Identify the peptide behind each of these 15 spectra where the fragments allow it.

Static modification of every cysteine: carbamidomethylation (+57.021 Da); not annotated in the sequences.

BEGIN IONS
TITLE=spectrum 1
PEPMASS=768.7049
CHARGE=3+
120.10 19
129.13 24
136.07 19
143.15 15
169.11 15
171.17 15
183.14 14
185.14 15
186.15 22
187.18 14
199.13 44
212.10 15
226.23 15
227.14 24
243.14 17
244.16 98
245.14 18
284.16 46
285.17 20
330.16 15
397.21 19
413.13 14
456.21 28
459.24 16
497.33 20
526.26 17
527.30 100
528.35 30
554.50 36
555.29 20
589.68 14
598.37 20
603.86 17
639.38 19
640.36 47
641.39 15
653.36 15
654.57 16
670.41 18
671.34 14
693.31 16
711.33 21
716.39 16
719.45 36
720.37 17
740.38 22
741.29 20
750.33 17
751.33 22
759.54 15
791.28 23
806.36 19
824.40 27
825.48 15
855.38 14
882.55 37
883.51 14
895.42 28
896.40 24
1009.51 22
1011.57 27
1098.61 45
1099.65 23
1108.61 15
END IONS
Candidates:
* LS[Phospho]SGEGPTLANVSELELPADPK - leaning, 65%
* LSS[Phospho]GEGPTLANVSELELPADPK - doubtful, 25%
* LSSGEGPT[Phospho]LANVSELELPADPK - doubtful, 10%
The peaks do not settle the modification site.
Taxon: Homo sapiens
Assignments, assuming the first:
527.30 → y5
244.16 → y2
640.36 → y6
1098.61 → y10
882.55 → y8
719.45 → b15-H3PO4(2+)
554.50 → b11(2+)
528.35 → y5 iso1
456.21 → b5-H3PO4
895.42 → b10-H3PO4
824.40 → b9-H3PO4
1011.57 → y9
227.14 → y2-NH3
129.13 → y1-H2O
1099.65 → y10 iso1
1009.51 → b11-H3PO4
711.33 → b8-H3PO4
598.37 → b13-H3PO4(2+)
397.21 → a4
526.26 → a5
603.86 → b12(2+)
759.54 → b15-H2O(2+)
1108.61 → b12-H3PO4
825.48 → b9-H3PO4 iso1
226.23 → y2-H2O
641.39 → y6 iso1
183.14 → b2-H3PO4
883.51 → y8 iso1

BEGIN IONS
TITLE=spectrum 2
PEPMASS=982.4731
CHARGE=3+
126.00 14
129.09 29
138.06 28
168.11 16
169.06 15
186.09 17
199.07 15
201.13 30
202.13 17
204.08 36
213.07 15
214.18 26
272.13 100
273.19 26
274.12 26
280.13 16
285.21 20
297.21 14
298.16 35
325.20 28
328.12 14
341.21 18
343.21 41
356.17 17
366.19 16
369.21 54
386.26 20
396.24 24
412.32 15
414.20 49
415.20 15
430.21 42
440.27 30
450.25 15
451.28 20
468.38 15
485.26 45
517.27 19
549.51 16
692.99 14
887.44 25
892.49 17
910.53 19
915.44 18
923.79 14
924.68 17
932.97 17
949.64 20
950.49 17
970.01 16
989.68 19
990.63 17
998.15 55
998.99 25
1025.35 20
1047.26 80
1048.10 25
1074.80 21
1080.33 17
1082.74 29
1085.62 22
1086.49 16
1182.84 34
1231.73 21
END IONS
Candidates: no reliable match

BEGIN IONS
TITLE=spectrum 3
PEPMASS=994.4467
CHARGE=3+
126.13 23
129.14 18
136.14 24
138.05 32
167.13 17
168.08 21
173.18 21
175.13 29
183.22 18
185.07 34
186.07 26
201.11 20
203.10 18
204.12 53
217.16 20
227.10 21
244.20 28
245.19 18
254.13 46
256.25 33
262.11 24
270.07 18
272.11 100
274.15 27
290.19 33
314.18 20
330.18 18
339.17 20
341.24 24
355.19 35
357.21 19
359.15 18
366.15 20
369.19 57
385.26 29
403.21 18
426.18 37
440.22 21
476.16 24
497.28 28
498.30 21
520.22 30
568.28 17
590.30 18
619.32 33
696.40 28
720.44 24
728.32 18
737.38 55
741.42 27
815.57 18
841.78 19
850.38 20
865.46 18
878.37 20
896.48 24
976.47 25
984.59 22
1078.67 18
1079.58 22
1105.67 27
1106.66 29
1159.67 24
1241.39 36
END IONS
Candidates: not identified

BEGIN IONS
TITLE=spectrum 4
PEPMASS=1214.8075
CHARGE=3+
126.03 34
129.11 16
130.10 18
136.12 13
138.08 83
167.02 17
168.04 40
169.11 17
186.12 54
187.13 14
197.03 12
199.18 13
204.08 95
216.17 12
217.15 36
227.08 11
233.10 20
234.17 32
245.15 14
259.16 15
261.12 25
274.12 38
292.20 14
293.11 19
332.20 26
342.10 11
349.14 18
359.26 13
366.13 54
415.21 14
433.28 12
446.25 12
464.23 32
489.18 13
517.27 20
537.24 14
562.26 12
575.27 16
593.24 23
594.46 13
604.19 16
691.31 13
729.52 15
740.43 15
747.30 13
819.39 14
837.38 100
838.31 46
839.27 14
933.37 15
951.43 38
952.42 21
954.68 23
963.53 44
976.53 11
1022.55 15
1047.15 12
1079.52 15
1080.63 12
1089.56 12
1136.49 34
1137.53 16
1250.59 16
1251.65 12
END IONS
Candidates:
* GQPYATEWSDDES[Phospho]GNPFGGSETNGGANPFEDDSK - tentative, 55%
* GQPYATEWS[Phospho]DDESGNPFGGSETNGGANPFEDDSK - doubtful, 25%
* GQPYATEWSDDESGNPFGGS[Phospho]ETNGGANPFEDDSK - doubtful, 10%
* GQPYATEWSDDESGNPFGGSET[Phospho]NGGANPFEDDSK - doubtful, 5%
The peaks do not settle the modification site.
Taxon: Homo sapiens
Assignments, assuming the first:
837.38 → y7
186.12 → b2
838.31 → y7 iso1
963.53 → y19(2+)
168.04 → b2-H2O
951.43 → y8
217.15 → y2-NH3
1136.49 → y11
234.17 → y2
464.23 → y4
332.20 → y3-NH3
593.24 → y5
952.42 → y8 iso1
517.27 → b5
130.10 → y1-NH3
349.14 → y3
1250.59 → y12
1137.53 → y11 iso1
575.27 → y5-H2O
129.11 → y1-H2O
1022.55 → y9
740.43 → y6
1079.52 → y10
933.37 → b8 or y8-H2O
819.39 → y7-H2O
747.30 → b7
136.12 → immonium Y
1080.63 → y10 iso1
1251.65 → y12 iso1
216.17 → y2-H2O
446.25 → b4

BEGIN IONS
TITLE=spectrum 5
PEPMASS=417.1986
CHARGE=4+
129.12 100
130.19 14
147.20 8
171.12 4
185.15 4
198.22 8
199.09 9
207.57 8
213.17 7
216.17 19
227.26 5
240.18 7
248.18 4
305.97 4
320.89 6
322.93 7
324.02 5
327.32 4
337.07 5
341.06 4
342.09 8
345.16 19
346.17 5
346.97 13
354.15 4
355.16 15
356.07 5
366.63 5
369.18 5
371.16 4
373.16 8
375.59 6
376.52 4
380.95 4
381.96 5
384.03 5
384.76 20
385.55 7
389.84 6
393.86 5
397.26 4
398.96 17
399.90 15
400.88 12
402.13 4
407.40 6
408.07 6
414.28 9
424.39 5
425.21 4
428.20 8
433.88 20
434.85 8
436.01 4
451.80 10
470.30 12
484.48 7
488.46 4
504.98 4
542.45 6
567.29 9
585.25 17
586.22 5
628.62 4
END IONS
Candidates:
* SKPDEKDPEKS[Phospho]PTK - fairly confident, 95%
PTMs: phosphorylation on S11
Theoretical neutral mass: 1664.7658 Da
Backbone bonds with an ion: 6 of 13
Taxon: Homo sapiens
Assignments:
129.12 → y1-H2O
433.88 → y7(2+)
384.76 → y7-H3PO4(2+)
216.17 → b2
345.16 → y3
414.28 → y4-H3PO4
199.09 → b2-NH3
198.22 → b2-H2O
147.20 → y1
428.20 → b4
248.18 → y2

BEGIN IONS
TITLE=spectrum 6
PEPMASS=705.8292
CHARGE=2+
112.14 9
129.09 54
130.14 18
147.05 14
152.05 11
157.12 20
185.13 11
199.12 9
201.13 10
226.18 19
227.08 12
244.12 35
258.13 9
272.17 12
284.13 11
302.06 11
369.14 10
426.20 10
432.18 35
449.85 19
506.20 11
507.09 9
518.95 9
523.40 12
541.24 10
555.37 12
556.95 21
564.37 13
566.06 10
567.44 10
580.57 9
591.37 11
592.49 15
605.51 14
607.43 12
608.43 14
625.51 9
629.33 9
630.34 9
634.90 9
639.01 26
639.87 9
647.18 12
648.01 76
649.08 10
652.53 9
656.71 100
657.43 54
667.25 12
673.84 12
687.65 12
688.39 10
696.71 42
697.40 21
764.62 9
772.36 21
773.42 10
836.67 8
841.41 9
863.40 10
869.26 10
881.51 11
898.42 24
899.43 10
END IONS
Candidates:
* EATLGS[Phospho]PKDTSPK - confident, 98%
PTMs: phosphorylation on S6
Theoretical neutral mass: 1409.6439 Da
Backbone bonds with an ion: 6 of 12
Taxon: Homo sapiens
Assignments:
656.71 → parent-H3PO4(2+)
129.09 → y1-H2O
696.71 → parent-H2O(2+)
244.12 → y2
432.18 → y4
898.42 → y9-H3PO4
772.36 → y7
147.05 → y1
555.37 → y10(2+)
302.06 → b3
284.13 → b3-H2O
899.43 → y9-H3PO4 iso1
541.24 → b6-H3PO4
201.13 → b2
773.42 → y7 iso1
841.41 → y8-H3PO4

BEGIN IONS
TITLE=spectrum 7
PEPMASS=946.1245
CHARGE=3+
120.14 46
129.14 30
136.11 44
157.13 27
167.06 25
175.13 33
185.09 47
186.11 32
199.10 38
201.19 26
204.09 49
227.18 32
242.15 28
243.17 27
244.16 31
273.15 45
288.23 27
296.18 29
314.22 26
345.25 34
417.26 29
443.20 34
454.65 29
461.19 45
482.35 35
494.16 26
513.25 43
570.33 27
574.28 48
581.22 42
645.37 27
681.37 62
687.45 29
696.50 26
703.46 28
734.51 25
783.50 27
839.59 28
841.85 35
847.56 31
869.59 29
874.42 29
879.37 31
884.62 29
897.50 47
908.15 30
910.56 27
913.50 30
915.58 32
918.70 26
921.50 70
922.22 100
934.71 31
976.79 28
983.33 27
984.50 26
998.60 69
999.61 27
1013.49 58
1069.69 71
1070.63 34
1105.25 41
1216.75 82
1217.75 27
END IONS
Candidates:
* ESPSEGS[Phospho]LQPSSIQIFANTSTLHGIR - tentative, 50%
* ES[Phospho]PSEGSLQPSSIQIFANTSTLHGIR - doubtful, 25%
* ESPSEGSLQPSS[Phospho]IQIFANTSTLHGIR - doubtful, 10%
* ESPSEGSLQPS[Phospho]SIQIFANTSTLHGIR - doubtful, 5%
The peaks do not settle the modification site.
Taxon: Homo sapiens
Assignments, assuming the first:
1216.75 → y11
1069.69 → y10
921.50 → y17(2+)
998.60 → y9
681.37 → b13-H2O(2+)
120.14 → immonium F
1105.25 → y21-H3PO4(2+)
199.10 → b2-H2O
482.35 → y4
1070.63 → y10 iso1
345.25 → y3
175.13 → y1
913.50 → parent-H3PO4(3+)
884.62 → y8 or b16(2+)
296.18 → b3-H2O
874.42 → y24(3+)
976.79 → y18-H2O(2+) or b18(2+)
1217.75 → y11 iso1
288.23 → y2
783.50 → y7
157.13 → y1-H2O
999.61 → y9 iso1
201.19 → b4(2+)
696.50 → y6
314.22 → b3

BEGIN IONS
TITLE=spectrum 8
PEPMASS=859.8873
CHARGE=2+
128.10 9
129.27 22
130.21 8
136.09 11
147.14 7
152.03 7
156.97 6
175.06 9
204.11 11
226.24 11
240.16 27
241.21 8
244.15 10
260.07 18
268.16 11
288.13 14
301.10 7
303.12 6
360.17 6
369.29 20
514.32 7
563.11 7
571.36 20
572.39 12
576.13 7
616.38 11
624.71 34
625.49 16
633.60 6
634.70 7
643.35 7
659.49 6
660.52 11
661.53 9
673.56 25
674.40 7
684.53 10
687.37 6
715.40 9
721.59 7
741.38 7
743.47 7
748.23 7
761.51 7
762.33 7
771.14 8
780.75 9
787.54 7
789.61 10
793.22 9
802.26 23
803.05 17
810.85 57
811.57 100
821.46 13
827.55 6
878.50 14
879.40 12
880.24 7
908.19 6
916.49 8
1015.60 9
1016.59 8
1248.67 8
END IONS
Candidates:
* ASYSS[Phospho]QHGHLGPELR - doubtful, 35%
* AS[Phospho]YSSQHGHLGPELR - doubtful, 30%
* ASYS[Phospho]SQHGHLGPELR - doubtful, 20%
* ASY[Phospho]SSQHGHLGPELR - doubtful, 15%
The peaks do not settle the modification site.
Taxon: Homo sapiens
Assignments, assuming the first:
810.85 → parent-H3PO4(2+)
571.36 → y5
288.13 → y2
878.50 → y8
821.46 → y7
136.09 → immonium Y
684.53 → y6
780.75 → y13(2+)
1015.60 → y9
175.06 → y1
743.47 → b7-H3PO4
576.13 → b5
514.32 → y4
156.97 → y1-H2O
687.37 → b6-NH3

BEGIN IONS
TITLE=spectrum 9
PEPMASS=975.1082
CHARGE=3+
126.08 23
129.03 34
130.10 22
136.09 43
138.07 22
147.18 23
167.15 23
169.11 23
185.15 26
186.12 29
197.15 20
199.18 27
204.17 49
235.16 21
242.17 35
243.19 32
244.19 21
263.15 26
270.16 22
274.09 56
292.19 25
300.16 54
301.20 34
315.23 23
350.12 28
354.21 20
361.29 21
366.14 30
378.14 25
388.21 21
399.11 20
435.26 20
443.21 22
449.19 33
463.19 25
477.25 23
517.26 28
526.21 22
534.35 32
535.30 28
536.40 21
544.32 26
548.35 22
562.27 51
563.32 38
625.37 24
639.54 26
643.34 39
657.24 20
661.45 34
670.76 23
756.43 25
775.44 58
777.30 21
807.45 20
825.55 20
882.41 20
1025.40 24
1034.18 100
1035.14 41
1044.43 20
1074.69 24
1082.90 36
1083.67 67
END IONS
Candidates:
* LADYVVPGCQTVLS[Phospho]PTAS[Phospho]EPDTTLTK - leaning, 65%
* LADYVVPGCQTVLS[Phospho]PT[Phospho]ASEPDTTLTK - doubtful, 15%
* LADYVVPGCQT[Phospho]VLSPTAS[Phospho]EPDTTLTK - doubtful, 5%
* LADYVVPGCQTVLSPT[Phospho]AS[Phospho]EPDTTLTK - doubtful, 5%
The peaks do not settle the modification site.
Taxon: Homo sapiens
Assignments, assuming the first:
1083.67 → y19(2+)
775.44 → y7
300.16 → b3
562.27 → b5
136.09 → immonium Y
643.34 → b6-H2O
563.32 → y5
661.45 → b6
129.03 → y1-H2O
185.15 → b2
544.32 → b5-H2O
463.19 → b4
1074.69 → b20-H3PO4(2+) or y19-H2O(2+)
147.18 → y1
167.15 → b2-H2O
670.76 → y12(2+)
388.21 → y7(2+)
361.29 → y3
435.26 → a4
882.41 → b16-H2O(2+)
1044.43 → y10-H3PO4

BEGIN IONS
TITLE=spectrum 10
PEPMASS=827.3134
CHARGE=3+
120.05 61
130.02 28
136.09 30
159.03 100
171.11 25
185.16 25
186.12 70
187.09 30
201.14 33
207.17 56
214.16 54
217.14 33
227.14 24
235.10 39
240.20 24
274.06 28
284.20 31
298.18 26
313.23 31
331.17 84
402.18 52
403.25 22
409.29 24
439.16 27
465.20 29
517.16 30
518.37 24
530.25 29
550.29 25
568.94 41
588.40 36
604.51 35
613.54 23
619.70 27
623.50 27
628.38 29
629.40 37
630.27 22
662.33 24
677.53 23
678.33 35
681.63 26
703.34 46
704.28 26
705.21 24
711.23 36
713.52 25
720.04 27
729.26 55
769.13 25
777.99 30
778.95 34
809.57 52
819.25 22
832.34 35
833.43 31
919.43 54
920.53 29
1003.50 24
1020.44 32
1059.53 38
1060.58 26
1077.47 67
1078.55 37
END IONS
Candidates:
* SFFT[Phospho]DGS[Phospho]LDSWGTSEDADAPSK - tentative, 45%
* SFFTDGS[Phospho]LDS[Phospho]WGTSEDADAPSK - doubtful, 25%
* SFFT[Phospho]DGSLDS[Phospho]WGTSEDADAPSK - doubtful, 20%
The peaks do not settle the modification site.
Taxon: Homo sapiens
Assignments, assuming the first:
159.03 → immonium W
331.17 → y3
1077.47 → y11
120.05 → immonium F
207.17 → a2
919.43 → y9
402.18 → y4
703.34 → y7
235.10 → b2
1078.55 → y11 iso1
588.40 → y6
678.33 → b5
832.34 → y8
217.14 → b2-H2O or y2-NH3
1020.44 → y10
517.16 → y5
530.25 → y11-H2O(2+)
920.53 → y9 iso1
465.20 → b4-H3PO4
130.02 → y1-NH3
623.50 → y12-H2O(2+)
681.63 → b12-H3PO4(2+)
704.28 → y7 iso1
1003.50 → y10-NH3

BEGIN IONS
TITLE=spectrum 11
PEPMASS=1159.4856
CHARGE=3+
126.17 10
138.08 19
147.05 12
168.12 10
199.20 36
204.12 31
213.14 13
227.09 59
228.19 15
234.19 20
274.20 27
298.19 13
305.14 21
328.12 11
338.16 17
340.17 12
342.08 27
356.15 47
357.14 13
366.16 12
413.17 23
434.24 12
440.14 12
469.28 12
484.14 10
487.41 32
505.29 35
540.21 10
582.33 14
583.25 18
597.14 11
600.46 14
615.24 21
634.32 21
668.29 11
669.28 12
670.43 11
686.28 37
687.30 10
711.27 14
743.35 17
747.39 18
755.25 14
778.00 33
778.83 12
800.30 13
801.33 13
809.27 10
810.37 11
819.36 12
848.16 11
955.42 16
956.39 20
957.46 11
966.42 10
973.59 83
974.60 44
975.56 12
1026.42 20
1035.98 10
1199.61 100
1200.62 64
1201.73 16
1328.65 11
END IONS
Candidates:
* ASDPDEAGGPEGSEAVQSGT[Phospho]PEEPEPELEAEASK - fairly confident, 85%
* ASDPDEAGGPEGSEAVQS[Phospho]GTPEEPEPELEAEASK - doubtful, 10%
The peaks do not settle the modification site.
PTMs: phosphorylation on T20
Theoretical neutral mass: 3475.4312 Da
Backbone bonds with an ion: 17 of 33
Taxon: Homo sapiens
Assignments, assuming the first:
1199.61 → y11
973.59 → y9
1200.62 → y11 iso1
974.60 → y9 iso1
686.28 → b7
505.29 → y5
778.00 → y14(2+)
487.41 → y9(2+)
274.20 → b3
615.24 → b6
305.14 → y3
634.32 → y6
1026.42 → b11
234.19 → y2
747.39 → y7
743.35 → b8
955.42 → y18-H3PO4(2+) or y9-H2O
600.46 → y11(2+)
800.30 → b9
434.24 → y4
147.05 → y1
819.36 → y15-H3PO4(2+)
1328.65 → y12
848.16 → y16-H3PO4(2+)
668.29 → b7-H2O
597.14 → b6-H2O
687.30 → b7 iso1

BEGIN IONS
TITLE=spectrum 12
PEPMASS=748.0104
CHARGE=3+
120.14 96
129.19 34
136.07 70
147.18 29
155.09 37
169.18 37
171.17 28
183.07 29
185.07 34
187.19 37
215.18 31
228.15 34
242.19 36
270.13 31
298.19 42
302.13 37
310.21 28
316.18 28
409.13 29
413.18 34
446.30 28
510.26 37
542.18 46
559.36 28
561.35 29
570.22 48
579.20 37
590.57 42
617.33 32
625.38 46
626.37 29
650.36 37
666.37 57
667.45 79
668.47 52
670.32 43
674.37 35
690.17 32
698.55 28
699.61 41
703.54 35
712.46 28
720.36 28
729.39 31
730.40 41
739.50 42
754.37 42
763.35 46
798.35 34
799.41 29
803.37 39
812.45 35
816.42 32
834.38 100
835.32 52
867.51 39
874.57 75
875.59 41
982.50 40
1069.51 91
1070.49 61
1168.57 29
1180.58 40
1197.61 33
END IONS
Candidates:
* S[Phospho]LSTYSAAALQSDLEDSLYK - leaning, 65%
* SLS[Phospho]TYSAAALQSDLEDSLYK - doubtful, 15%
* SLSTYS[Phospho]AAALQSDLEDSLYK - doubtful, 10%
* SLST[Phospho]YSAAALQSDLEDSLYK - doubtful, 5%
The peaks do not settle the modification site.
Taxon: Homo sapiens
Assignments, assuming the first:
834.38 → b9-H3PO4
1069.51 → y9
136.07 → immonium Y
1070.49 → y9 iso1
835.32 → b9-H3PO4 iso1
763.35 → b8-H3PO4
625.38 → y5
754.37 → y6
982.50 → y8
867.51 → y7
510.26 → y4
1197.61 → y10
270.13 → b3-H3PO4
147.18 → y1
183.07 → b2-H3PO4
310.21 → y2

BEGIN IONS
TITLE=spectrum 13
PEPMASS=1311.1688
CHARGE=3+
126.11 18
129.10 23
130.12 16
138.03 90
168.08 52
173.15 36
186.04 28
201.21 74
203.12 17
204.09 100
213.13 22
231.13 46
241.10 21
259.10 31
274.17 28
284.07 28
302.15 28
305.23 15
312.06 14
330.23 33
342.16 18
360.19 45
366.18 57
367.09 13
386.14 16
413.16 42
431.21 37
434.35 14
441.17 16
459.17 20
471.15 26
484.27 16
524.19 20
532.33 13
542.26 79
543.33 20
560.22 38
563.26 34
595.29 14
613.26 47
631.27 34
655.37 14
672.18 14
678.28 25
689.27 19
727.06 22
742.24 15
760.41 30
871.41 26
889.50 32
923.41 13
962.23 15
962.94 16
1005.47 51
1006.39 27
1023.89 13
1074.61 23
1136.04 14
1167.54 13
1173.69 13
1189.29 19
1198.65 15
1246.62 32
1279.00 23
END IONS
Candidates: no peptide assigned

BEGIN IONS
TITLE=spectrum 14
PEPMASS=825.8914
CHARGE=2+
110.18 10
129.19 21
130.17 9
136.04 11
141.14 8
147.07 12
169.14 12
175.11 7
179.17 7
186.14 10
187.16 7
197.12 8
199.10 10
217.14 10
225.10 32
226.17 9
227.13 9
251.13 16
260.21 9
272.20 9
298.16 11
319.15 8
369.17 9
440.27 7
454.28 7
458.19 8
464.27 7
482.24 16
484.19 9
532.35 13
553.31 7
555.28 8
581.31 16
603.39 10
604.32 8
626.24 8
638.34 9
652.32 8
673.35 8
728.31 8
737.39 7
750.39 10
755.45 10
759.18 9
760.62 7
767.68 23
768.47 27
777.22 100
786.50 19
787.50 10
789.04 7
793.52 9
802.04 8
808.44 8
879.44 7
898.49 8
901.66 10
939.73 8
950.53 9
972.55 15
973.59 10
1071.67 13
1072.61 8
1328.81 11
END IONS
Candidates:
* HSSGIVADLS[Phospho]EQSLK - tentative, 60%
* HSSGIVADLSEQS[Phospho]LK - doubtful, 35%
The peaks do not settle the modification site.
Taxon: Homo sapiens
Assignments, assuming the first:
777.22 → parent-H3PO4(2+)
225.10 → b2
129.19 → y1-H2O
786.50 → y7-H3PO4
482.24 → b5
581.31 → b6
972.55 → y9-H3PO4
1071.67 → y10-H3PO4
147.07 → y1
1328.81 → y13-H3PO4
973.59 → y9-H3PO4 iso1
787.50 → y7-H3PO4 iso1
369.17 → b4
260.21 → y2
604.32 → y5
652.32 → b7
673.35 → y6-H3PO4
197.12 → a2
1072.61 → y10-H3PO4 iso1
458.19 → y4-NH3
454.28 → a5
553.31 → a6
464.27 → b5-H2O

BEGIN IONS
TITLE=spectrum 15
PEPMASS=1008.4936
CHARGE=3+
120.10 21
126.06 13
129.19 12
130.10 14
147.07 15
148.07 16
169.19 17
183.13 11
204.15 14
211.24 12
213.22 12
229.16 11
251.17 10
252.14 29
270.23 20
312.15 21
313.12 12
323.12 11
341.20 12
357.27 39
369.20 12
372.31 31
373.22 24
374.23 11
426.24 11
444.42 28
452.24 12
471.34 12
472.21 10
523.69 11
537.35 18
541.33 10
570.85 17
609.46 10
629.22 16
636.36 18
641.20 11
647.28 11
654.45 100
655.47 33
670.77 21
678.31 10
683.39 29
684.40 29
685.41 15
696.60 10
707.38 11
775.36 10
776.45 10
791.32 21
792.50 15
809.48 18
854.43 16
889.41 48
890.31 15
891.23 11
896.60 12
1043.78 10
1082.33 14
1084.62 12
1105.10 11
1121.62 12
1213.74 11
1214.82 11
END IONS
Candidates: no reliable match

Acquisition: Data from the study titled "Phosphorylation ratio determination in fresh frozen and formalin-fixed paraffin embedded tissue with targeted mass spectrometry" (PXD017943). Derived from Homo sapiens. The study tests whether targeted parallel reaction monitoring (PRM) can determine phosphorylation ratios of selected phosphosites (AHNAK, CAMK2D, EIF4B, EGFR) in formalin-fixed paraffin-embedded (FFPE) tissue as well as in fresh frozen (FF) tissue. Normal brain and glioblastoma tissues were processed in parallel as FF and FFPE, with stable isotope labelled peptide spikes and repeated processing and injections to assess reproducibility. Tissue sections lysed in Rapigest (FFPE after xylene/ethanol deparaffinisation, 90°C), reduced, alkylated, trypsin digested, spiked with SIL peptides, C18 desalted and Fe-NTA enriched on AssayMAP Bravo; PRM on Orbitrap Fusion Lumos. Instrument for these spectra: Orbitrap Fusion Lumos. Fragment masses are of low resolution, good to about 0.5 m/z.